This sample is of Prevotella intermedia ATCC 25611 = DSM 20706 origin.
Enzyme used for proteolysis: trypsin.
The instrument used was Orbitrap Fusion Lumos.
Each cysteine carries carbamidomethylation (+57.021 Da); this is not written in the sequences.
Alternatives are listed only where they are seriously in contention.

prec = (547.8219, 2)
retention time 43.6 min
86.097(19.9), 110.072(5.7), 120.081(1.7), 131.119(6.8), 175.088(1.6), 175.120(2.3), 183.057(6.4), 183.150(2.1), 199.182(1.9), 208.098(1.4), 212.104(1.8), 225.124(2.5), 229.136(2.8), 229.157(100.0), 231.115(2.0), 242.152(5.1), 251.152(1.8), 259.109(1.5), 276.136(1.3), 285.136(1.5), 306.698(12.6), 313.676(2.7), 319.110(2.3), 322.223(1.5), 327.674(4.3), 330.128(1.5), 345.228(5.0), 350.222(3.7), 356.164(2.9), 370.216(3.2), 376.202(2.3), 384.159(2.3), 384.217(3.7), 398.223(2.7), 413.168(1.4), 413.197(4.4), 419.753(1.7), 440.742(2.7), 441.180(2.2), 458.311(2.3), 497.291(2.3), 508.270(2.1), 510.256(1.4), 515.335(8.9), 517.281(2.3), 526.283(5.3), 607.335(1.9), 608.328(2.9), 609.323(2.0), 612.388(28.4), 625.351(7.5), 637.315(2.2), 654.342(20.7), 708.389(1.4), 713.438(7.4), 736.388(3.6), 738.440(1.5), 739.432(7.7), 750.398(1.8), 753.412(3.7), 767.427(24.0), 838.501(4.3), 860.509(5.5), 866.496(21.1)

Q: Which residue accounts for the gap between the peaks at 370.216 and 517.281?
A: The match is phenylalanine (F): gap 147.065, residue mass 147.068.

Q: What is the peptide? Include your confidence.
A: LQQFHIVPL, good, 95%

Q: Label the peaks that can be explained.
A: 229.157 = y2 | 242.152 = b2 | 370.216 = b3 | 517.281 = b4 | 654.342 = b5 | 327.674 = b5 2+ | 767.427 = b6 | 384.217 = b6 2+ | 866.496 = b7 | 225.124 = b2-NH3 | 637.315 = b5-NH3 | 750.398 = b6-NH3 | 739.432 = a6 | 838.501 = a7 | 251.152 = int HI | 276.136 = int QF | 285.136 = int FH | 350.222 = int HIV | 398.223 = int FHI | 413.197 = int QFH | 497.291 = int FHIV | 526.283 = int QFHI | 86.097 = Imm-L/I | 110.072 = Imm-H | 120.081 = Imm-F